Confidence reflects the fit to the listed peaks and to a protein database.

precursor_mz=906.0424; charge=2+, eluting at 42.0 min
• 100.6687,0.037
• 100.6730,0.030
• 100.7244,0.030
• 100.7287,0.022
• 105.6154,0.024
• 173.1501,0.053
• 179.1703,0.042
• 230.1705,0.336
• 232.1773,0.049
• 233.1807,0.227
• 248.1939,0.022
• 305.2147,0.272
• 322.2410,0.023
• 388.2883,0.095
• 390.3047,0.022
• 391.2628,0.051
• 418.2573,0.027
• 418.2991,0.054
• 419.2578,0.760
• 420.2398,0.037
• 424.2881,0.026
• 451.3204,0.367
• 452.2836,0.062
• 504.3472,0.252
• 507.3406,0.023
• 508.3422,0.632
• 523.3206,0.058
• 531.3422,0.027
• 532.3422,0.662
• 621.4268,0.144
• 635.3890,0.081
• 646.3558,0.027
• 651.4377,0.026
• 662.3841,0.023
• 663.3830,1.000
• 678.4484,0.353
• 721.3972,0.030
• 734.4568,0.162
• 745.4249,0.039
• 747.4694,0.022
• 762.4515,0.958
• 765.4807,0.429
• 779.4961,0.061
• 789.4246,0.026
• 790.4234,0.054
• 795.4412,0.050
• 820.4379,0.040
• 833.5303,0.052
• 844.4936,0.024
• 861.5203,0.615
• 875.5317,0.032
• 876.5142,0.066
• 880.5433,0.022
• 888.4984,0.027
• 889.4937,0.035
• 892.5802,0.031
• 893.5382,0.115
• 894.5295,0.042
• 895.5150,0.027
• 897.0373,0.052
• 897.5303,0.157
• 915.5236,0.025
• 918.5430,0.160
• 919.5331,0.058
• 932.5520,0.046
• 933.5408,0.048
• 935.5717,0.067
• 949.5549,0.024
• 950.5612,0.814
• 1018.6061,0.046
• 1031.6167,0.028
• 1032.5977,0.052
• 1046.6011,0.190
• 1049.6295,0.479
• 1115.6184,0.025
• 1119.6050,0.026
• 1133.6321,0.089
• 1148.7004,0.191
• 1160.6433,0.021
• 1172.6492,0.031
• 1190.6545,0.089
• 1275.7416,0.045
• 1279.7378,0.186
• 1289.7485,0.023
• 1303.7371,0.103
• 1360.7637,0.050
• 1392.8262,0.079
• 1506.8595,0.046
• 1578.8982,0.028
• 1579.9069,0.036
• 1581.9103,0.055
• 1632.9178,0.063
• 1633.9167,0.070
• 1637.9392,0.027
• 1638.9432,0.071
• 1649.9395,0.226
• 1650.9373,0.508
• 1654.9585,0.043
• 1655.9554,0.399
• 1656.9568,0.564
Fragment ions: 663.3830 -> b_3 | 762.4515 -> b_4 | 950.5612 -> y_7 | 419.2578 -> b_1 | 532.3422 -> b_2 | 508.3422 -> y_2 | 861.5203 -> b_5 | 1049.6295 -> y_8 | 765.4807 -> y_5 | 451.3204 -> y_1 | 678.4484 -> y_4 | 305.2147 -> whole tag | 504.3472 -> a_2 | 1148.7004 -> y_9 | 1046.6011 -> b_7 | 1279.7378 -> y_10 | 734.4568 -> a_4 | 918.5430 -> b_6 | 897.5303 -> parent-NH3^2 | 621.4268 -> y_3 | 893.5382 -> y_6 | 1303.7371 -> b_10 | 1133.6321 -> b_8 | 1190.6545 -> b_9 | 635.3890 -> a_3 | 1392.8262 -> y_11 | 876.5142 -> y_6-NH3 | 833.5303 -> a_5 | 897.0373 -> parent-H2O^2 | 1032.5977 -> y_8-NH3 | 391.2628 -> a_1 | 1360.7637 -> b_11 | 933.5408 -> y_7-NH3 | 1018.6061 -> a_7 | 932.5520 -> y_7-H2O | 1275.7416 -> a_10 | 745.4249 -> b_4-NH3 | 875.5317 -> y_6-H2O | 1172.6492 -> b_9-H2O | 1031.6167 -> y_8-H2O | 646.3558 -> b_3-NH3 | 1115.6184 -> b_8-H2O | 844.4936 -> b_5-NH3 | 747.4694 -> y_5-H2O
ID: [+304.2071]-NIMVVGQSGLGK[+304.2071]
Estimated confidence: very high
Could also be: none found
Chemical formula: C67[13C]14H141N17[15N]4O22S; Mass error: +3.9 ppm; Cleavage: one end was not made by the enzyme

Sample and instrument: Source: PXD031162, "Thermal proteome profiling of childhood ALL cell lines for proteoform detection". The sample analysed here came from Homo sapiens. The sample was digested using trypsin. Tandem mass spectra were obtained on Q Exactive HF by means of HCD fragmentation.